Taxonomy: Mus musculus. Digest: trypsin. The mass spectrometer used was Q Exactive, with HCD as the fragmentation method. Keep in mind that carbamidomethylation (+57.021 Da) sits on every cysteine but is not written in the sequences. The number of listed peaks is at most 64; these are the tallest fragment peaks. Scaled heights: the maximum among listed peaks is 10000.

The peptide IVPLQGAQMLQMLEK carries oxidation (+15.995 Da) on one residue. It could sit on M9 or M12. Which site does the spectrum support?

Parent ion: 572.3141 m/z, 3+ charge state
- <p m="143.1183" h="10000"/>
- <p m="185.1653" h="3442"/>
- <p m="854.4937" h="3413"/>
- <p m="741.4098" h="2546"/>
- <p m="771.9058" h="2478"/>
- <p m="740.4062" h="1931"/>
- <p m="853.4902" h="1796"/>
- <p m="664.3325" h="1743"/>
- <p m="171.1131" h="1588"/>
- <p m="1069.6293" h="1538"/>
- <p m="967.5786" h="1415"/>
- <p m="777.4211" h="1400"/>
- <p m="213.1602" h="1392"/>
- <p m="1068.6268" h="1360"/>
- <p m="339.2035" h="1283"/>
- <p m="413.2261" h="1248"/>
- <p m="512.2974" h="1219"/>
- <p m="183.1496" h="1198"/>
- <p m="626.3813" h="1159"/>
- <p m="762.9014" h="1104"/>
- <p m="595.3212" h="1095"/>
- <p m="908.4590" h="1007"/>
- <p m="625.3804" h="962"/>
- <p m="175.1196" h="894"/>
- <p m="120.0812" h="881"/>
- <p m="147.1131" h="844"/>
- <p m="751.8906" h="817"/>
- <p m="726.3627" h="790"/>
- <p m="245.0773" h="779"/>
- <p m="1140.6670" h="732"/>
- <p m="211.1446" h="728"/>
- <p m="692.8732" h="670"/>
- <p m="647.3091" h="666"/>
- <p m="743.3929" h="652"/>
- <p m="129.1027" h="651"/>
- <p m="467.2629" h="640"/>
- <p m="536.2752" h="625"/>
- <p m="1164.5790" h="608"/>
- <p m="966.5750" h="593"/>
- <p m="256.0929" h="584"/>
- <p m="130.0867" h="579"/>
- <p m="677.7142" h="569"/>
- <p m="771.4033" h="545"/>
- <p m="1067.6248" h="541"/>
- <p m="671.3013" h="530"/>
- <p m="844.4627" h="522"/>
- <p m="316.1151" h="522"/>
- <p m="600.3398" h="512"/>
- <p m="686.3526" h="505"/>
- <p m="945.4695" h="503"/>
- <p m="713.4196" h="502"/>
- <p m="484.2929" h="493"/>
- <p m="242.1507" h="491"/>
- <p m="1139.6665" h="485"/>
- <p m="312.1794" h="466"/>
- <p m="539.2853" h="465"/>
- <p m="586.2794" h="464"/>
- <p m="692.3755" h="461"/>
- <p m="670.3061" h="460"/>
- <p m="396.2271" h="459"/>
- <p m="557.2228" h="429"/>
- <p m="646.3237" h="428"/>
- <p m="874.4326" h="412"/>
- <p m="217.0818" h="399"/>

The ion evidence from y4 at 536.2752, y5 at 664.3325 and y6 at 777.4211 matches a modified M12 and not a modification on M9. The site is M12, that is, IVPLQGAQMLQM(ox)LEK.

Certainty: confident
Interpreted peaks:
m/z 185.1653: a2
m/z 664.3325: y5
m/z 777.4211: y6
m/z 213.1602: b2
m/z 908.4590: y7
m/z 147.1131: y1
m/z 751.8906: y13²⁺
m/z 647.3091: y5-NH3
m/z 129.1027: y1-H2O
m/z 536.2752: y4
m/z 1164.5790: y10
m/z 130.0867: y1-NH3
m/z 844.4627: y7-CH4SO
m/z 600.3398: y5-CH4SO
m/z 713.4196: y6-CH4SO
m/z 646.3237: y5-H2O
Probable second peptide in the scan: GIGTDEATIIDIVTHR, charge 3, m/z 570.97; its peaks: b2 171.1131, y1 175.1196, y2 312.1794, y3 413.2261, y4 512.2974, y5 625.3804, y6 740.4062, y7 853.4902, y8 966.5750, y9 1067.6248